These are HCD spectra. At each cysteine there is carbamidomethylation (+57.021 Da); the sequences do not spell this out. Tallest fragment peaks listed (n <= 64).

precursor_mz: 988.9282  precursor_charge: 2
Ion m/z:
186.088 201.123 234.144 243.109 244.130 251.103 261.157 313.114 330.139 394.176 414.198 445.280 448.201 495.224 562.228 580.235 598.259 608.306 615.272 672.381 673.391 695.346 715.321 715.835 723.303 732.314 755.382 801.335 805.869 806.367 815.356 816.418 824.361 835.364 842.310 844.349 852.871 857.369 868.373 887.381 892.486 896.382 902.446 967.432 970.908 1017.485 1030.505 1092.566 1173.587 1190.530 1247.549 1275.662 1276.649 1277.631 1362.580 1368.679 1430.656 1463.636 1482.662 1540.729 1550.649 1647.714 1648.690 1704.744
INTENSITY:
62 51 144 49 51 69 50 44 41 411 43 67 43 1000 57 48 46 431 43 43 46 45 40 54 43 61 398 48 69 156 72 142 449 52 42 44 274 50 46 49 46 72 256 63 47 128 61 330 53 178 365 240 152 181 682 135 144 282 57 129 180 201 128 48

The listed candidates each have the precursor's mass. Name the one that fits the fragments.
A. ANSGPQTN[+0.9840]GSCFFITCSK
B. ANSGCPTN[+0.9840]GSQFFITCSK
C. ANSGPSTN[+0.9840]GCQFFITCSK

C, namely ANSGPSTN[+0.9840]GCQFFITCSK.

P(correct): 99%
Fragment matches: {"b2": 186.088, "y2": 234.144, "b4-17": 313.114, "b4": 330.139, "y3": 394.176, "y4": 495.224, "y5": 608.306, "b7": 615.272, "y12-18^2": 723.303, "y12^2": 732.314, "y6": 755.382, "y14-18^2": 815.356, "y14^2": 824.361, "y15-17^2": 844.349, "y15^2": 852.871, "y16-18^2": 887.381, "y16^2": 896.382, "y7": 902.446, "y8": 1030.505, "y9": 1190.530, "y10": 1247.549, "y11": 1362.580, "y12": 1463.636, "y13": 1550.649, "y14": 1647.714, "y15": 1704.744}